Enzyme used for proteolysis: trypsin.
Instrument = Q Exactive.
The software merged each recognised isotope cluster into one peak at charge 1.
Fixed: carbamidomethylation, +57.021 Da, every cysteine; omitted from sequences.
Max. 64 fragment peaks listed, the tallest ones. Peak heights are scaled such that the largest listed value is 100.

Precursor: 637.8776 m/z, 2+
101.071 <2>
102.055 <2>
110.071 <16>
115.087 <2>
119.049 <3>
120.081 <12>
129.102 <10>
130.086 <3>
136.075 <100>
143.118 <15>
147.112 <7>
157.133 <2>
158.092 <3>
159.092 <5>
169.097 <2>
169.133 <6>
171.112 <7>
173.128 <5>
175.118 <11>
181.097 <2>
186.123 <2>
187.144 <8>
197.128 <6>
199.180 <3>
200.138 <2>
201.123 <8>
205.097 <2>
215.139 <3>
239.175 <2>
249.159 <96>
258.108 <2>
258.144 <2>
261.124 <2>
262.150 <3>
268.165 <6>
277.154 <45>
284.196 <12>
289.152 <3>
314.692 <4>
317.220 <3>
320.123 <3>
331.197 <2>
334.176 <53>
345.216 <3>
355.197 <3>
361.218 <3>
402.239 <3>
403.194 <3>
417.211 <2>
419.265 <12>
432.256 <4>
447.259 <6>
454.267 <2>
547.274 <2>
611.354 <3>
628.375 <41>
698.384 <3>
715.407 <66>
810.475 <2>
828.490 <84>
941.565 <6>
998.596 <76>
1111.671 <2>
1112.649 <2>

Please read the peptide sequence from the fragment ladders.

At charge 2+, a precursor m/z of 637.8776 gives a neutral mass of 1273.741 Da.

y series, read from the C-terminus, beginning at water plus a proton (19.018):
y1 175.118: +156.100 = R
y2 262.150: +87.032 = S
y3 361.218: +99.068 = V
y4 432.256: +71.038 = A
y6 628.375: +196.119 = a mass that would fit P + V
y7 715.407: +87.032 = S
y8 828.490: +113.083 = L/I
y9 941.565: +113.075 = L/I
y10 998.596: +57.031 = G
y11 1111.671: +113.075 = L/I
MH+ minus the last y ion: 163.08 = Y

b fragments, read from the N-terminus, starting with one proton (1.007):
b2 277.154: +276.147 = a mass that would fit L/I + Y
b3 334.176: +57.022 = G
b4 447.259: +113.083 = L/I

That gives YLGLLS{196.119}AVSR; these steps do not settle the rest. Leu and Ile weigh the same, so both are written L.

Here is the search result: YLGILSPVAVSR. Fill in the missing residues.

- PV: calculated 196.121, observed 196.119
Peptide mass: 1273.739 Da (calculated).

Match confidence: 0.99
Interpreted peaks: 136.08 imm(Y); 249.16 a2; 828.49 y8; 998.60 y10; 715.41 y7; 334.18 b3; 277.15 b2; 628.38 y6; 143.12 int LG-CO; 284.20 int LGI; 419.27 a4; 175.12 y1; 201.12 int LS; 171.11 int LG; 941.57 y9; 197.13 int PV; 268.17 int PVA; 169.13 int PV-CO; 447.26 b4; 173.13 int LS-CO; 314.69 y6++; 432.26 y4; 262.15 y2; 698.38 y7-NH3; 611.35 y6-NH3; 355.20 int SPVA; 361.22 y3; 158.09 y1-NH3; 810.48 y8-H2O; 454.27 int PVAVS; 258.14 int AVS; 1111.67 y11